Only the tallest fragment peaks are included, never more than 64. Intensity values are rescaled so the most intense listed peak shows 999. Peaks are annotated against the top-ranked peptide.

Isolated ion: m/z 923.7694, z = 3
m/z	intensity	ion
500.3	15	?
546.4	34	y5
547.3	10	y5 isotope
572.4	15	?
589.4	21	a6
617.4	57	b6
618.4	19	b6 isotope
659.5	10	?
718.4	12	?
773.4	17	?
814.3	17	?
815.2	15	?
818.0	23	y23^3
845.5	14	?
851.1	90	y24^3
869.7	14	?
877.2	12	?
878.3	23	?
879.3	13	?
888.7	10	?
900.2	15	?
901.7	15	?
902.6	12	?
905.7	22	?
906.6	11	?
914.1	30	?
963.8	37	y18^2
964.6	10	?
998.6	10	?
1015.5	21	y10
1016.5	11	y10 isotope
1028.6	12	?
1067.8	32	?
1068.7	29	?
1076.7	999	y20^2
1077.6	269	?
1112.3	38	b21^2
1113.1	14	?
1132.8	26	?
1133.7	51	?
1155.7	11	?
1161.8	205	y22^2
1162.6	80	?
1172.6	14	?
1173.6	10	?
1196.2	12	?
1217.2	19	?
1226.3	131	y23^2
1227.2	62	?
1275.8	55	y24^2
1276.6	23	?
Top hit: AFVEGLPEGLQHEC[+57.0215]GEGGQNLSVGQR at M+1
Estimated confidence: unlikely, 30%
Alternatives: AFVEGLPEGLQ[+0.9840]HEC[+57.0215]GEGGQNLSVGQR - unlikely, 20%; AFVEGLPEGIQ[+0.9840]HEC[+57.0215]GEGGQNLSVGQR - unlikely, 20%; AFVEGLPEGLQHEC[+57.0215]GEGGQ[+0.9840]NLSVGQR - unlikely, 10%
Precursor neutral mass: 2768.286 Da (M+1 peak)

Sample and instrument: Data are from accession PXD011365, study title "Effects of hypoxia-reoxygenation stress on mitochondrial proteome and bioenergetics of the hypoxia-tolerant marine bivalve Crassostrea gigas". In terms of species, the sample is from Magallana gigas. The sample was digested using trypsin. Fragment masses are of low resolution, good to about 0.5 m/z.